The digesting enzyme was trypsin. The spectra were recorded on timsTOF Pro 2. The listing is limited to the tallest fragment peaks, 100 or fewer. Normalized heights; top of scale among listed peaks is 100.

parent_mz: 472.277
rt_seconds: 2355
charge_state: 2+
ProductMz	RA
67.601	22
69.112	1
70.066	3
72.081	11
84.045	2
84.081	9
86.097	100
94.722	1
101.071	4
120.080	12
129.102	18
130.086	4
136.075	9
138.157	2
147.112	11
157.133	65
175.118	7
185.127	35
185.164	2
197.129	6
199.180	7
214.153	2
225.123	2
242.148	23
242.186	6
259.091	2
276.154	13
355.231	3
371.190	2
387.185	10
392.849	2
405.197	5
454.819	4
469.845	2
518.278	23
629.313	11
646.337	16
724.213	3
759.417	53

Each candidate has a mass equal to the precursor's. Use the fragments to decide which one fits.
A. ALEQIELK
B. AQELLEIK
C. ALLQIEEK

C (ALLQIEEK). b and y ion matches: 3 for A, 1 for B and 7 for C.

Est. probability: 99%
Ion assignments:
immonium L/I 86.10
a2 157.13
y6 759.42
b2 185.13
y4 518.28
int. LQ 242.15
y1-H2O 129.10
y5 646.34
y2 276.15
y5-NH3 629.31
y1 147.11
y3-H2O 387.19
immonium K-NH3 84.08
y3 405.20
y1-NH3 130.09
immonium Q 101.07
int. LLQ 355.23
int. QIE 371.19
immonium E-H2O 84.05
int. LQ-CO 214.15
int. EE 259.09